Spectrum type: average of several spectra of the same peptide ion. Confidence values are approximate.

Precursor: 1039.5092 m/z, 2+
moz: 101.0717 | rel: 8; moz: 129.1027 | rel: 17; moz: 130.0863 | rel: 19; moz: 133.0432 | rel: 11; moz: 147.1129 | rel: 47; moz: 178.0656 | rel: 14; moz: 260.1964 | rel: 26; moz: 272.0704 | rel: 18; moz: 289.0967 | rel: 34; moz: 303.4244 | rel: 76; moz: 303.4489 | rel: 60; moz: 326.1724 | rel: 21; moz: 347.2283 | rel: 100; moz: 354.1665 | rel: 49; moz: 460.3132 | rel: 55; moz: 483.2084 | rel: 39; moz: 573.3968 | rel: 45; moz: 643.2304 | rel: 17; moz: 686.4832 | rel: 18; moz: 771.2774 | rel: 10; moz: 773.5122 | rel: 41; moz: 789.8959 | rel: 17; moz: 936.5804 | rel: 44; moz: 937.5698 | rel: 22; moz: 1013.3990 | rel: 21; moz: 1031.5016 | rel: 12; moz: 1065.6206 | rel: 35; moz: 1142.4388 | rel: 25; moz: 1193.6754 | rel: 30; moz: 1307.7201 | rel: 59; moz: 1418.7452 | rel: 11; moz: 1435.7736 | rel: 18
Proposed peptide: Q(pyro)EIEC(cam)QNQEYSLLLSIK
Conf.: high
Lower-ranked matches: none
Mods: cyclisation to pyroglutamate on Q1 and carbamidomethylation on C5; Molecular formula: C90H144N22O32S; Monoisotopic mass: 2077.0038 Da
Identified fragments:
* 347.23 = y3
* 1307.72 = y11
* 460.31 = y4
* 354.17 = b3
* 147.11 = y1
* 573.40 = y5
* 936.58 = y8
* 773.51 = y7
* 483.21 = b4
* 1065.62 = y9
* 289.10 = internal C(cam)Q
* 1193.68 = y10
* 260.20 = y2
* 1142.44 = b9
* 937.57 = y8 13C
* 326.17 = a3
* 1013.40 = b8
* 130.09 = y1-NH3
* 686.48 = y6
* 1435.77 = y12
* 129.10 = y1-H2O
* 789.90 = y13-NH3++
* 1418.75 = y12-NH3
* 133.04 = Imm-C(cam)
* 101.07 = Imm-Q

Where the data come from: The specimen is from Escherichia coli. Fragmentation by HCD.